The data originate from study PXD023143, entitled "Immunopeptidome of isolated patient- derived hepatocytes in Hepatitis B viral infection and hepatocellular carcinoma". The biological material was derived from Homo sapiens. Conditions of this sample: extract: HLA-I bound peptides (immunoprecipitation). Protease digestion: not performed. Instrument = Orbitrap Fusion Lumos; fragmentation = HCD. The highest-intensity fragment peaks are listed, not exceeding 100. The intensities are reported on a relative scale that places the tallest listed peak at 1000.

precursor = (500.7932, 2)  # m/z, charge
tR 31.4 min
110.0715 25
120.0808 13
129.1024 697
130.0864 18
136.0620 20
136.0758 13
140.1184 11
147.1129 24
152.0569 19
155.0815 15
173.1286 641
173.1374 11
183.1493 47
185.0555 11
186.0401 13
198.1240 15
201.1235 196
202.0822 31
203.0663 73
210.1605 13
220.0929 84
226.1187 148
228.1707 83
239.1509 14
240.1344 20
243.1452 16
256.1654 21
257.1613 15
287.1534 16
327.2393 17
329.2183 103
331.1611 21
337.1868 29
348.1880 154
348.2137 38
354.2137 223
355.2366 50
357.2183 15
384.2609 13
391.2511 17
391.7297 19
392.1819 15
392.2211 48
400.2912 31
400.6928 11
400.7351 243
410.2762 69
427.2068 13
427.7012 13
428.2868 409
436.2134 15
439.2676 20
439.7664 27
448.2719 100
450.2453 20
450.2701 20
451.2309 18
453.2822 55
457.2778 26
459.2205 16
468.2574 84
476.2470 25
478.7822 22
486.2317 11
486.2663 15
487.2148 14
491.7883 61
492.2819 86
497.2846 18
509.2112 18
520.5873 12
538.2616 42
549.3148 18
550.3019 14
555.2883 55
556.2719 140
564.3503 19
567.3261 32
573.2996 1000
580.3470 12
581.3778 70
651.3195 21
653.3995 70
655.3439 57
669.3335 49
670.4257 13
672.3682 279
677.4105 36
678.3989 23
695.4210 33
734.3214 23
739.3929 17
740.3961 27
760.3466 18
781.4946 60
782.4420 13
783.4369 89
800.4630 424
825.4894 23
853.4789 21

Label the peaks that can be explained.
y2+: 220.0929
y3+: 348.1880
y4+: 476.2470
y5+: 573.2996
y5++: 287.1534
y6+: 672.3682
y7+: 800.4630
y7++: 400.7351
y8++: 450.2701
b2+: 201.1235
b3+: 329.2183
b4+: 428.2868
b6+: 653.3995
b7+: 781.4946
b7++: 391.2511
b8++: 448.2719
y2-H2O+: 202.0822
y2-NH3+: 203.0663
y3-NH3+: 331.1611
y4-NH3+: 459.2205
y5-H2O+: 555.2883
y5-NH3+: 556.2719
y6-NH3+: 655.3439
y7-NH3+: 783.4369
y7-H2O++: 391.7297
y7-NH3++: 392.2211
b4-H2O+: 410.2762
b8-H2O++: 439.2676
a2+: 173.1286
a4+: 400.2912
parent-H2O++: 491.7883
parent-NH3++: 492.2819
int PQ-CO: 198.1240
int PQ: 226.1187
int VK: 228.1707
int KN: 243.1452
int QK: 257.1613
int VKV: 327.2393
int PQK: 354.2137
int KVPQ: 453.2822
int PQKN: 468.2574

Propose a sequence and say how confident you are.
TVKVPQKNS
Chance of being right: 0.99
Could also be: nothing close

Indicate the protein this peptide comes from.
Aldehyde dehydrogenase, mitochondrial (ALDH2, P05091), residues 509 to 517.

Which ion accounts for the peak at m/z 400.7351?
The signal at m/z 400.7351 is annotated y7++: the last 7 residues (KVPQKNS), charge 2+.

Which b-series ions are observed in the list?
b2, b3, b4, b6, b7 and b8.